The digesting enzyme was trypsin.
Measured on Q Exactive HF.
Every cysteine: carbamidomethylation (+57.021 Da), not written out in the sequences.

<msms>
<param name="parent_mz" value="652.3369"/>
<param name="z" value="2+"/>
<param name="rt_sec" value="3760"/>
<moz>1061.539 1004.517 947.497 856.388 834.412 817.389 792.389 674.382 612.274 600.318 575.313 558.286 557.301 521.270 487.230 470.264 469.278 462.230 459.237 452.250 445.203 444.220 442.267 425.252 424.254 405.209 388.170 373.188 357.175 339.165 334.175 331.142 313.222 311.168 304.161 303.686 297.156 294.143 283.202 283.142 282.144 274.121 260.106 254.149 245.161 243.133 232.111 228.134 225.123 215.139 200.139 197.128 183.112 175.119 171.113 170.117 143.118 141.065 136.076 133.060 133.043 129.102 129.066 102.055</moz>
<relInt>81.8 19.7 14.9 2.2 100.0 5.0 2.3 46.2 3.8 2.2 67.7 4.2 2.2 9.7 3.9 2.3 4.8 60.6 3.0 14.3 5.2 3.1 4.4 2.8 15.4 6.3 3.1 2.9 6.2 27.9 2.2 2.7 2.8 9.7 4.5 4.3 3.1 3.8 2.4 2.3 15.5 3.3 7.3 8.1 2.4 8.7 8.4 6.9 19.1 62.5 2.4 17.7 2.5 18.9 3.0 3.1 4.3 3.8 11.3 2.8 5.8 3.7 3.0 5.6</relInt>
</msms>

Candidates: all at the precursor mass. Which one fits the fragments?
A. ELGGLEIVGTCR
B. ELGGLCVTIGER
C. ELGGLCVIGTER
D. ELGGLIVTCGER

C = ELGGLCVIGTER. Counting the matched b and y ions gives 8 for A, 11 for B, 13 for C and 9 for D.

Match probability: 99%
Fragment matches: {"a1": 102.055, "Imm-C(cam)": 133.043, "internal LG-CO": 143.118, "internal LG": 171.113, "y1": 175.119, "a2": 215.139, "b2-H2O": 225.123, "internal LGG": 228.134, "internal CV-CO": 232.111, "b2": 243.133, "internal CV": 260.106, "internal LC": 274.121, "b3-H2O": 282.144, "y2": 304.161, "internal GLC": 331.142, "b4-H2O": 339.165, "b4": 357.175, "internal LCV": 373.188, "y3": 405.209, "a5": 442.267, "y4-H2O": 444.220, "y4-NH3": 445.203, "b5-H2O": 452.250, "y4": 462.230, "b5": 470.264, "y5-H2O": 557.301, "y5-NH3": 558.286, "y5": 575.313, "b6-H2O": 612.274, "y6": 674.382, "y7-NH3": 817.389, "y7": 834.412, "y8": 947.497, "y9": 1004.517, "y10": 1061.539}